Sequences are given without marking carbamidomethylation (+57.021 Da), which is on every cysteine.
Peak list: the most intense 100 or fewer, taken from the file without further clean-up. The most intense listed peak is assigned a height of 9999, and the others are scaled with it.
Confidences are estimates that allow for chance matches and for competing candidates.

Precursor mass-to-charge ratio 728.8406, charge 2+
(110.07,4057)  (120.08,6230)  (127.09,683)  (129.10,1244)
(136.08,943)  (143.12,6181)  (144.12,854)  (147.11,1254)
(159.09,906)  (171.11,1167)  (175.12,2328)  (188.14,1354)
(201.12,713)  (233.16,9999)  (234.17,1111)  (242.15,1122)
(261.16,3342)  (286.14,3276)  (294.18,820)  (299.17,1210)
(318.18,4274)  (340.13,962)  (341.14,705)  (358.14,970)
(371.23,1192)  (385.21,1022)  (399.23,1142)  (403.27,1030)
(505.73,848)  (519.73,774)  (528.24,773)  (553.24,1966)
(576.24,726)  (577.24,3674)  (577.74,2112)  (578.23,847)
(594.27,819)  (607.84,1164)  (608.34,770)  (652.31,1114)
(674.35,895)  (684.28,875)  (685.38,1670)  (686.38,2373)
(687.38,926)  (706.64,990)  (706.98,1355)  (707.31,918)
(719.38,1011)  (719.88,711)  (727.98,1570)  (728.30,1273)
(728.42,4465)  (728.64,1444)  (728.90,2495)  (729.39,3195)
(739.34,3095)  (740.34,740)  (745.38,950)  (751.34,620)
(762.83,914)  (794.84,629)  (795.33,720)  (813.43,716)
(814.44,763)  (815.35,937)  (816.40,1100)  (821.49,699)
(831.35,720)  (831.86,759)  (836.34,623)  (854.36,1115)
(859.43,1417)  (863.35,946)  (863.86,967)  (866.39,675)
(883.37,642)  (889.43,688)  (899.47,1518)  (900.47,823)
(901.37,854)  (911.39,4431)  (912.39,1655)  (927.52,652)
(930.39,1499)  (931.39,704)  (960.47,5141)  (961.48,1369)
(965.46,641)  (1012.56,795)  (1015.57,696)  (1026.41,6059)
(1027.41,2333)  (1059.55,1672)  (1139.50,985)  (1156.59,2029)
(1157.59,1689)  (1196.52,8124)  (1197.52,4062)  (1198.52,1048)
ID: FIGLDGDSVTM(+31.99)NR [85%]
Formula: C60H97N17O23S | Theoretical neutral mass: 1455.6664 Da | Precursor mass error: +0.2 ppm | Matched intensity: 40% | Cleavages seen: 9 of 12 | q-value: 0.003 | Measured neutral mass: 1455.667 Da | Residues the ladder does not order: F1-I2, T10-N12
Fragment ions: 120.08 = immonium F, 175.12 = y1, 233.16 = a2, 234.17 = a2 isotope, 261.16 = b2, 286.14 = GLD internal, 318.18 = b3, 399.23 = IGLD internal, 553.24 = y4, 652.31 = y5, 739.34 = y6, 740.34 = y6 isotope, 854.36 = y7, 911.39 = y8, 912.39 = y8 isotope, 1026.41 = y9, 1027.41 = y9 isotope, 1139.50 = y10, 1196.52 = y11, 1197.52 = y11 isotope, 1198.52 = y11 2nd isotope

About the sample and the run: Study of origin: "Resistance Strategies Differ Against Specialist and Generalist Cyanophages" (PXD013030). The sample: organism: Synechococcus; treatment: cyanophage infection. The sample was digested using trypsin. Acquisition details: instrument Q Exactive, fragmentation HCD.